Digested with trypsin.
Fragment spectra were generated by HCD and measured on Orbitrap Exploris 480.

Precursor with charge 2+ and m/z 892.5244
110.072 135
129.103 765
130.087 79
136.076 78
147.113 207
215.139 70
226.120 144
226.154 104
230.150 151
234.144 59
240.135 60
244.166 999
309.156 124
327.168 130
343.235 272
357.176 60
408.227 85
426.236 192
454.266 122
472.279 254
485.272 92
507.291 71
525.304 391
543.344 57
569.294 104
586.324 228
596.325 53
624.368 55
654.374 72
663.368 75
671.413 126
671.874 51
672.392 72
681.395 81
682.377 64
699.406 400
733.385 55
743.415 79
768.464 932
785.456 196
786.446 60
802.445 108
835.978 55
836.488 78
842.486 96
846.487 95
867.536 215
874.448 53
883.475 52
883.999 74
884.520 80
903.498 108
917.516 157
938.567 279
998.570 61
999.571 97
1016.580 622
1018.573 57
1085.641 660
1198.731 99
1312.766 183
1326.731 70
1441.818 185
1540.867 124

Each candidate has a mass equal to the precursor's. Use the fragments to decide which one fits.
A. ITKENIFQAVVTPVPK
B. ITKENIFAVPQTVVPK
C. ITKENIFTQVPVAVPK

Candidate B. Matched fragment ions of the b and y series: 16 for A, 23 for B and 16 for C.

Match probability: 99%
Explained peaks:
147.113,y1
244.166,y2
543.344,y5
671.413,y6
768.464,y7
867.536,y8
938.567,y9
1085.641,y10
1198.731,y11
1312.766,y12
785.456,y14++
835.978,y15++
215.139,b2
343.235,b3
472.279,b4
586.324,b5
699.406,b6
846.487,b7
917.516,b8
1016.580,b9
671.874,b12++
1441.818,b13
1540.867,b14
129.103,y1-H2O
130.087,y1-NH3
226.154,y2-H2O
654.374,y6-NH3
454.266,b4-H2O
569.294,b5-NH3
681.395,b6-H2O
682.377,b6-NH3
998.570,b9-H2O
663.368,b12-NH3++
883.999,parent-NH3++
226.120,internal-PQ
230.150,internal-TK
309.156,internal-PQT-H2O
327.168,internal-PQT
357.176,internal-ENI
426.236,internal-VPQT
485.272,internal-KENI
525.304,internal-PQTVV